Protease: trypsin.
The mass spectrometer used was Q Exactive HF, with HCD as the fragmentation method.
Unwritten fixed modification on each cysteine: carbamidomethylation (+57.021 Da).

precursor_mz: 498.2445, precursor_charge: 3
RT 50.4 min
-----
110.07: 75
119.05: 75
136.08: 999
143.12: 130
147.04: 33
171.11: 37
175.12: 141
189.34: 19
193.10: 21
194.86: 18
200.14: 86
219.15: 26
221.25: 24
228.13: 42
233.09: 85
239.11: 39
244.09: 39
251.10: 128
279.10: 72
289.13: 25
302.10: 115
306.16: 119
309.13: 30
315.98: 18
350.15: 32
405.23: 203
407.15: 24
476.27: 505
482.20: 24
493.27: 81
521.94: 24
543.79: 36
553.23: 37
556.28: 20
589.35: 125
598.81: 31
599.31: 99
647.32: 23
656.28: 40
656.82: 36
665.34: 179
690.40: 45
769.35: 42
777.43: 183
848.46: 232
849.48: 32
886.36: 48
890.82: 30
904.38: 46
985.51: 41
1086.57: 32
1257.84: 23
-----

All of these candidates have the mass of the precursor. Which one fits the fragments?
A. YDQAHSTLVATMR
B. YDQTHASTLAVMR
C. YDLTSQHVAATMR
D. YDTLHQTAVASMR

B fits best. b and y ion matches: 8 for A, 16 for B, 4 for C and 4 for D.

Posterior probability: 99%
Assigned peaks:
175.12,y1 +R
306.16,y2 +M
405.23,y3 +V
476.27,y4 +A
589.35,y5 +L
690.40,y6 +T
777.43,y7 +S
848.46,y8 +A
985.51,y9 +H
493.27,y9++
1086.57,y10 +T
543.79,y10++
665.34,y12++ +DQ
279.10,b2 +YD
407.15,b3 +Q
904.38,b8
289.13,y2-NH3
598.81,y11-H2O++
599.31,y11-NH3++
656.82,y12-NH3++
350.15,b6-NH3++
886.36,b8-H2O
251.10,a2
143.12,internal AV-CO
171.11,internal AV
239.11,internal TH
244.09,internal DQ
482.20,internal DQTH
110.07,Imm-H
136.08,Imm-Y